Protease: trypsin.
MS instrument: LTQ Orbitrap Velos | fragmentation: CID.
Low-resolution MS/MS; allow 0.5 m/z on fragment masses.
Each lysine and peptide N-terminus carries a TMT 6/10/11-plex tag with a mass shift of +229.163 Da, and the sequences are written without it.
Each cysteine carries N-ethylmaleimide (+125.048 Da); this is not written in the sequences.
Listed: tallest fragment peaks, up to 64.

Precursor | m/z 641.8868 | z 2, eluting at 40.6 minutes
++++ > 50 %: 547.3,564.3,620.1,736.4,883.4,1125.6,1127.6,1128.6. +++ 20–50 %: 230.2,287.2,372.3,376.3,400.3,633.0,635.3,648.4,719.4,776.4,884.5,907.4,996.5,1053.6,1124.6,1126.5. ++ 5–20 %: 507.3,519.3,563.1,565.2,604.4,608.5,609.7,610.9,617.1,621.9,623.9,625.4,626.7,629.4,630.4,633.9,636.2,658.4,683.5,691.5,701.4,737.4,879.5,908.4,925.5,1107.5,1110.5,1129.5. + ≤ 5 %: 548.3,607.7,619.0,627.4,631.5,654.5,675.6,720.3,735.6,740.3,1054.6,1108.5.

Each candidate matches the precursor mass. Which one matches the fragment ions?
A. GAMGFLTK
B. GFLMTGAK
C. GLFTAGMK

C; GLFTAGMK. b and y ion matches: 6 for A, 6 for B and 14 for C.

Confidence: firm
Peak assignments: 287.2 is b1, 372.3 is a2, 376.3 is y1, 400.3 is b2, 507.3 is y2, 519.3 is a3, 547.3 is b3, 548.3 is b3 isotope, 564.3 is y3, 565.2 is y3 isotope, 630.4 is b4-H2O, 631.5 is b4-H2O isotope, 633.0 is p-H2O 2+, 635.3 is y4, 636.2 is y4 isotope, 648.4 is b4, 701.4 is b5-H2O, 719.4 is b5, 720.3 is b5 isotope, 736.4 is y5, 737.4 is y5 isotope, 776.4 is b6, 879.5 is a7, 883.4 is y6, 884.5 is y6 isotope, 907.4 is b7, 908.4 is b7 isotope, 996.5 is y7